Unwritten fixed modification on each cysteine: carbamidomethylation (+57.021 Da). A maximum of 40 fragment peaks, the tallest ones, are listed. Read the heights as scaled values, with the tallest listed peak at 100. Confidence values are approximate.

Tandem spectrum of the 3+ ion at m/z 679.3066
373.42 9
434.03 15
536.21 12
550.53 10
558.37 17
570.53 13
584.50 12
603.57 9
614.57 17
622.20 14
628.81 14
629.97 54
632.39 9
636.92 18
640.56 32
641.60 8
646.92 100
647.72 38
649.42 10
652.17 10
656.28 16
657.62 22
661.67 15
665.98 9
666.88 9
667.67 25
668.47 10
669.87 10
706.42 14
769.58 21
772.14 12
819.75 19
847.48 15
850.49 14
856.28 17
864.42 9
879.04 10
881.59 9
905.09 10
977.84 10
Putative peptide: unassigned
Precursor neutral mass: 2034.898 Da

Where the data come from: Taxon: Arabidopsis thaliana. Sample details: strain: Columbia-0; genotype: wild type; time: 10 d growth, 5 min treatment; medium: modified Murashige and Skoog liquid medium with 1% sucrose; extract: soluble fraction, phosphopeptides enriched by TiO2; fraction: SCX fraction 6. Spectra from LTQ Orbitrap. Fragment m/z values are accurate only to about 0.5.